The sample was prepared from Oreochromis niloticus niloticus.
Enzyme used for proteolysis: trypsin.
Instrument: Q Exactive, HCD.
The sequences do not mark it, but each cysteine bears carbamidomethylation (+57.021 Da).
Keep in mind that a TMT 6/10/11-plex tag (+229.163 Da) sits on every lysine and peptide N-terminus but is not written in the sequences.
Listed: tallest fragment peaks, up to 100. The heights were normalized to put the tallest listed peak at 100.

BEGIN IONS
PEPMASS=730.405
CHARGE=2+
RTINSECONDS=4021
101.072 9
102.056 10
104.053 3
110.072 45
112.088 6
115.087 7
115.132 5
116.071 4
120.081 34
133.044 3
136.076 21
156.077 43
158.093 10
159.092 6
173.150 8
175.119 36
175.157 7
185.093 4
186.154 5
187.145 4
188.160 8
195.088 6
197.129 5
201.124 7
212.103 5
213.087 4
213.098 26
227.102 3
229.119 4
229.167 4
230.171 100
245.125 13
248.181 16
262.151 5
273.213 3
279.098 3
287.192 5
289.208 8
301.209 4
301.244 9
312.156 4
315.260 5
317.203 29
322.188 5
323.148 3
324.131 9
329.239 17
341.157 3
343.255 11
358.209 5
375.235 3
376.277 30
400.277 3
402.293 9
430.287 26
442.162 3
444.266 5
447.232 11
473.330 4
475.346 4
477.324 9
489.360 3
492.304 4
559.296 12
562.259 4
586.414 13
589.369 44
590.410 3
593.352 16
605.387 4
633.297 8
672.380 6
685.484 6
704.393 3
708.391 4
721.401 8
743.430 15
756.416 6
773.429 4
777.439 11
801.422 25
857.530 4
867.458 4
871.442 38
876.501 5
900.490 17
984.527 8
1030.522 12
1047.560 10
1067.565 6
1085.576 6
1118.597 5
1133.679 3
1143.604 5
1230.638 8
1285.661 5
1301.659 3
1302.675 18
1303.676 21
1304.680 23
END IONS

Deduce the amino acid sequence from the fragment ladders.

The uncharged mass of the precursor at m/z 730.405 (2+) is 1458.795 Da.

Start at 19.018 (water plus a proton) and follow the y series from the C-terminus:
y1 175.119: +156.101 = R
y2 262.151: +87.032 = S
y3 375.235: +113.084 = L/I
y5 589.369: +214.134 = possibly L/I + T
y6 704.393: +115.024 = D
y7 867.458: +163.065 = Y
y8 1030.522: +163.064 = Y
y9 1143.604: +113.082 = L/I
How far from the last y ion to MH+? 316.20 = S with the terminal +229.16

From a start of one proton (1.007), the b ions read from the N-terminal end:
b1 317.203: +316.196 = S with the terminal +229.16
b2 430.287: +113.084 = L/I
b3 593.352: +163.065 = Y
b4 756.416: +163.064 = Y
b5 871.442: +115.026 = D
b6 984.527: +113.085 = L/I
b7 1085.576: +101.049 = T
End of the b ladder to MH+ - H2O: 356.22 = an unresolved gap

Peptide match SIYYDLTLSR; calc. mass 1458.792 Da. These steps cannot tell L from I.

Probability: 0.99
Marked peaks: [(175.119, "y1"), (262.151, "y2"), (375.235, "y3"), (589.369, "y5"), (704.393, "y6"), (867.458, "y7"), (1030.522, "y8"), (1143.604, "y9"), (317.203, "b1"), (430.287, "b2"), (593.352, "b3"), (756.416, "b4"), (871.442, "b5"), (984.527, "b6"), (1085.576, "b7"), (158.093, "y1-NH3"), (245.125, "y2-NH3"), (358.209, "y3-NH3"), (1067.565, "b7-H2O"), (289.208, "a1"), (402.293, "a2"), (721.401, "p-H2O^2"), (442.162, "internal YYD"), (112.088, "immonium R-NH3"), (136.076, "immonium Y"), (230.171, "intact tag")]